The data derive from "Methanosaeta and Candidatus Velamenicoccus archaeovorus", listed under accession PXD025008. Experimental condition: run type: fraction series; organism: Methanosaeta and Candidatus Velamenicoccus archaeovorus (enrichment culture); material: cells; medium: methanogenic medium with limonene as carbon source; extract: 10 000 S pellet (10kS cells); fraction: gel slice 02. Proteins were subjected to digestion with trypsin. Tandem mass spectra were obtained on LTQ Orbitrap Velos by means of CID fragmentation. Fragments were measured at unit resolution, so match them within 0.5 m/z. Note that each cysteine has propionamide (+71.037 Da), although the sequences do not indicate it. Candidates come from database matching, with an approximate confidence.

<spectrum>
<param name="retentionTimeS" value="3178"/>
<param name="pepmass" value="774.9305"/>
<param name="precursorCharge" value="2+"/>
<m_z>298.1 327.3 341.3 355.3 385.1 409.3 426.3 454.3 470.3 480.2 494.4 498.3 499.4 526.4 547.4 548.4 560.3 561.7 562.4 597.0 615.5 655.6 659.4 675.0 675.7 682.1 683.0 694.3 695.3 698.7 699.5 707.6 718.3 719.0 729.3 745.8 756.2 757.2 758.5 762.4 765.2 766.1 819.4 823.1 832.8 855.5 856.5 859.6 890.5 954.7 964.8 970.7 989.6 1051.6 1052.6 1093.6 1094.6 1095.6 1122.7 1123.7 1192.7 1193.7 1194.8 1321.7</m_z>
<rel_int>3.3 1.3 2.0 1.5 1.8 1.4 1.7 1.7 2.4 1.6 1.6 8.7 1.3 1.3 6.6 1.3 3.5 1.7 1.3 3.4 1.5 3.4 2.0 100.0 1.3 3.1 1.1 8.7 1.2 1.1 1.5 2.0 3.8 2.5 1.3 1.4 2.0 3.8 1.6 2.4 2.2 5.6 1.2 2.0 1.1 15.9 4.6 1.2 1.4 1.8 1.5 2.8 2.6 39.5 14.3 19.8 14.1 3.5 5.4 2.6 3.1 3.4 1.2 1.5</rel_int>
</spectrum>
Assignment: ISPEAPVPVVWAQR
Conf.: 99%
Bond coverage: 7 of 13
Annotated peaks: y4 560.3, y5 659.4, y7 855.5, y9 1051.6, y10 1122.7, y12++ 675.0, b3 298.1, b5 498.3, b7 694.3, b10 989.6, a5 470.3, precursor-H2O++ 766.1, b5 13C 499.4, b7 13C 695.3, y7 13C 856.5, y9 13C 1052.6, y10 13C 1123.7